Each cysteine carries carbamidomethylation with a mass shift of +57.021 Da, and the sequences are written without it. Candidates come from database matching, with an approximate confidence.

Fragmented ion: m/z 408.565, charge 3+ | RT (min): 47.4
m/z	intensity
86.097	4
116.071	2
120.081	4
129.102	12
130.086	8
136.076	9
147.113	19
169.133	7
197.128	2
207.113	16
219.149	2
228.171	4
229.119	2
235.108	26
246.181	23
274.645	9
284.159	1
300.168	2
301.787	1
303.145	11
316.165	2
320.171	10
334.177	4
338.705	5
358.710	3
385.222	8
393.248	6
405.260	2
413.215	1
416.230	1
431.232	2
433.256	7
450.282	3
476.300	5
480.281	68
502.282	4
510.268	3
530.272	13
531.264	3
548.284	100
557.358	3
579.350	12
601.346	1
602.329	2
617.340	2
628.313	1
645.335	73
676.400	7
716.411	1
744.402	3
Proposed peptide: YRLDPVSFVK [secure]
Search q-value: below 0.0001 | Species: Sordaria macrospora
Ion assignments: 548.284 b4, 645.335 b5, 480.281 y4, 235.108 int. SF, 246.181 y2, 147.113 y1, 207.113 int. SF-CO, 530.272 b4-H2O, 129.102 y1-H2O, 579.350 y5, 303.145 b2-NH3, 320.171 b2, 136.076 immonium Y, 274.645 b4 2+, 130.086 y1-NH3, 385.222 int. RLD, 676.400 y6, 433.256 b3, 393.248 y3, 338.705 y6 2+, 86.097 immonium L/I, 334.177 int. VSF, 228.171 y2-H2O, 120.081 immonium F, 744.402 b6, 405.260 a3, 229.119 int. LD, 316.165 int. VSF-H2O, 431.232 int. PVSF, 617.340 a5, 197.128 y3 2+, 716.411 a6, 628.313 b5-NH3, 416.230 b3-NH3, 284.159 int. PVS

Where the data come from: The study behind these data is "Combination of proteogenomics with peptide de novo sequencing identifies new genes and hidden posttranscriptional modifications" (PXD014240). Sample species: Sordaria macrospora. Experimental condition: strain: R19027 (wild type); genotype: wild type; genome: PRJNA391581; material: mycelium; time: 7 days; medium: BMM liquid medium; method: trypsin digestion, pH 8. The proteins underwent trypsin digestion.